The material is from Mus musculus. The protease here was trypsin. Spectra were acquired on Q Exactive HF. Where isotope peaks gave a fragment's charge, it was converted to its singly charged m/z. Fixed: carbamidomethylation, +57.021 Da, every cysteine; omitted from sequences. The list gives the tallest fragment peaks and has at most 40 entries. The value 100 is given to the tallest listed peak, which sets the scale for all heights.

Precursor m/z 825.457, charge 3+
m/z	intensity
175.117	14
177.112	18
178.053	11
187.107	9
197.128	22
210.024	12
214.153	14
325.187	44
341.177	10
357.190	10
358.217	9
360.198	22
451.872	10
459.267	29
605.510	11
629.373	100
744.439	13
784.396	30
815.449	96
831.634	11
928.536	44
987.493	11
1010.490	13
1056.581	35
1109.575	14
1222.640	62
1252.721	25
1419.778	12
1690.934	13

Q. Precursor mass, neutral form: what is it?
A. 2473.349 Da, found by subtracting 1.00728 from the m/z and multiplying the difference by 3.

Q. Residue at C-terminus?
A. Arginine, i.e. R.

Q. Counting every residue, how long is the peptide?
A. Peptide length = 22 residues.

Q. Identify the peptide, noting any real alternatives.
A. VSFVDVHPEVIPVQLWGLVGQR
ID confidence: 99%

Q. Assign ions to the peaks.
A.
- 175.12: y1
- 360.20: y3
- 459.27: y4
- 629.37: y6
- 815.45: y7
- 928.54: y8
- 1056.58: y9
- 1252.72: y11
- 1690.93: y15
- 187.11: b2
- 784.40: b7
- 1010.49: b9
- 1109.58: b10
- 1222.64: b11
- 197.13: internal PV
- 325.19: internal PVQ
- 357.19: internal LWG

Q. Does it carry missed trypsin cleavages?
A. It has none.

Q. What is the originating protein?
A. Tudor domain-containing protein 6 (Tdrd6, P61407), residues 18 to 39.